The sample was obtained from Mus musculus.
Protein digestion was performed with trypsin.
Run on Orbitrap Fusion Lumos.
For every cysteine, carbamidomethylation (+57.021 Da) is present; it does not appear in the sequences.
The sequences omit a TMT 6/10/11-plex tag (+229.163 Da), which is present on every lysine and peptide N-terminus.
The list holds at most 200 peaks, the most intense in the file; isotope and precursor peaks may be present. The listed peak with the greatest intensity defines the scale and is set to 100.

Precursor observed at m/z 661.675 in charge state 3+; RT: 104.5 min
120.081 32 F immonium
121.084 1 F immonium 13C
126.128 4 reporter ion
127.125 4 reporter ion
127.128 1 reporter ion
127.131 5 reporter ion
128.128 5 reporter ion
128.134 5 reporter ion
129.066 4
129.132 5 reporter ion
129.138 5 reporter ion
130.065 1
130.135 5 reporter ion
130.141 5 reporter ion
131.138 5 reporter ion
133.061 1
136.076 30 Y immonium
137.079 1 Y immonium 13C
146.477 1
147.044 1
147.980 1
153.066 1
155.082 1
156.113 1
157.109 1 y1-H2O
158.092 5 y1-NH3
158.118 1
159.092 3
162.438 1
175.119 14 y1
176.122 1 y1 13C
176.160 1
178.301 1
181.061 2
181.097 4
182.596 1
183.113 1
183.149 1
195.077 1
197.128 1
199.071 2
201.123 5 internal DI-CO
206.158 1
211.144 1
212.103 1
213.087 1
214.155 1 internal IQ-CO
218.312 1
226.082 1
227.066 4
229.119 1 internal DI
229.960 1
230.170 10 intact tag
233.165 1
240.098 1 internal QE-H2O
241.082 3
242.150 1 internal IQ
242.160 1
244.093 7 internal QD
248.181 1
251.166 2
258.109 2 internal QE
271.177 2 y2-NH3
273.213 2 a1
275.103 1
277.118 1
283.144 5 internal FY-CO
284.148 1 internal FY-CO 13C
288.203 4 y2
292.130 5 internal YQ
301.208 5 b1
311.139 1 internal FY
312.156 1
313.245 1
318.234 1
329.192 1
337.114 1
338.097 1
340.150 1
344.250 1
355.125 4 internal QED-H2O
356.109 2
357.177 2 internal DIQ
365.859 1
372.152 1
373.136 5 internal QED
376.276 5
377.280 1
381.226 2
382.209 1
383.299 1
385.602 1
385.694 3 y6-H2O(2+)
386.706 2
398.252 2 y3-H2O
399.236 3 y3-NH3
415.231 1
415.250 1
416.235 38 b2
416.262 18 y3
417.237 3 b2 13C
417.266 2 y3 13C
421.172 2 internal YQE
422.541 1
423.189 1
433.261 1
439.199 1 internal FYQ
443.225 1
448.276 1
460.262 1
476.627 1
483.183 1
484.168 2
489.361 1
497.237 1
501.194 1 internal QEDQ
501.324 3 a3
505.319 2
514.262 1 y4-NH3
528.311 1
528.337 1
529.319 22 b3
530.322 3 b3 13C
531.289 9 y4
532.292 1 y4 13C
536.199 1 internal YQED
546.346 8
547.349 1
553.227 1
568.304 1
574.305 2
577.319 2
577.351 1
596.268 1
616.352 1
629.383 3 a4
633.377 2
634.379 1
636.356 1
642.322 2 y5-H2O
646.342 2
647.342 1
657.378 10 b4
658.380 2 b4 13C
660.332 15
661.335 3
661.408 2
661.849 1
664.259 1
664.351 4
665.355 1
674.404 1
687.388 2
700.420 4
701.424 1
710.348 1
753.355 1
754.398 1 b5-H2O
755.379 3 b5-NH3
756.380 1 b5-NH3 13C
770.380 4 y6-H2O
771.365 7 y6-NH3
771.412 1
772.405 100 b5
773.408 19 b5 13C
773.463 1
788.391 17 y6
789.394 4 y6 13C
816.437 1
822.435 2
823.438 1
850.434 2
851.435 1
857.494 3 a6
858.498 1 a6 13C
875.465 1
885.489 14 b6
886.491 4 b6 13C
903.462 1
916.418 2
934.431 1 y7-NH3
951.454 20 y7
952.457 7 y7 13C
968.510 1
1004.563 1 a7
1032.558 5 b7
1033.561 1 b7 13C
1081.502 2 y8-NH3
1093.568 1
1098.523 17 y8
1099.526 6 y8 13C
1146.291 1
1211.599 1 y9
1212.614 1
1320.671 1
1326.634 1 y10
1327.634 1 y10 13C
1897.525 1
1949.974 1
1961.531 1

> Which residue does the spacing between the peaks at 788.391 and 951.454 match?
Difference 163.063, in line with tyrosine (Y) (residue mass 163.063).

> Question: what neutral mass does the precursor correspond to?
Computed: 1982.003 Da. Method: (m/z − 1.00728) × 3.

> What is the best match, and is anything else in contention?
ADIQDIFYQEDQIR
Certainty: 99%
Alternatives: none in contention

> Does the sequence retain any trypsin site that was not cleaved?
Count: 0.